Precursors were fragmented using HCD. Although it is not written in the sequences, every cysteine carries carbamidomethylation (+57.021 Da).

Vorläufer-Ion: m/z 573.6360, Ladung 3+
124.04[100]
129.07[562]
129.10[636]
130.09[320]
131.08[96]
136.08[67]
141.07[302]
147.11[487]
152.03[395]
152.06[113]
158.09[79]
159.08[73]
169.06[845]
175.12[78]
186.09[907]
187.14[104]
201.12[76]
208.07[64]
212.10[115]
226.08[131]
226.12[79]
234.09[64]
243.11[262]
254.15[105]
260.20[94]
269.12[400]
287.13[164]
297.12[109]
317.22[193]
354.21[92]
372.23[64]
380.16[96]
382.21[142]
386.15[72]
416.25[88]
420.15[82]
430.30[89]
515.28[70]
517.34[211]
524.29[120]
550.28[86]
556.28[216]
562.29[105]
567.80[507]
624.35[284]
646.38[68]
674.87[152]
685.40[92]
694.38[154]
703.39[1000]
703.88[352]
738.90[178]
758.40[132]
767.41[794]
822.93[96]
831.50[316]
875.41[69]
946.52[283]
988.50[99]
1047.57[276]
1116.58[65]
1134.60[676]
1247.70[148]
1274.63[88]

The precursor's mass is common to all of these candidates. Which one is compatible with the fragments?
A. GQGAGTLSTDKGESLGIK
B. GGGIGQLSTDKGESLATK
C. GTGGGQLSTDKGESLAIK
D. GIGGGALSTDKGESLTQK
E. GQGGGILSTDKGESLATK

A

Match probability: 0.99
Peaks accounted for: 186.09 [b2]; 169.06 [b2-17]; 767.41 [y16(2+)]; 1134.60 [y11]; 129.10 [y1-18]; 129.07 [int. GA]; 567.80 [y11(2+)]; 147.11 [y1]; 130.09 [y1-17]; 831.50 [y8]; 141.07 [int. GT-18]; 624.35 [y12(2+)]; 946.52 [y9]; 1047.57 [y10]; 243.11 [b3]; 517.34 [y5]; 317.22 [y3]; 738.90 [y15(2+)]; 287.13 [int. GAGT]; 694.38 [y14-18(2+)]; 674.87 [y13(2+)]; 758.40 [y16-18(2+)]; 226.08 [b3-17]; 524.29 [y10(2+)]; 297.12 [b4-17]; 822.93 [y17-17(2+)]; 131.08 [int. GT-28]; 260.20 [y2]; 430.30 [y4]; 416.25 [y8(2+)]; 158.09 [a2]; 201.12 [int. LS]; 159.08 [int. GT]; 515.28 [y10-18(2+)]; 646.38 [y6]; 1116.58 [y11-18]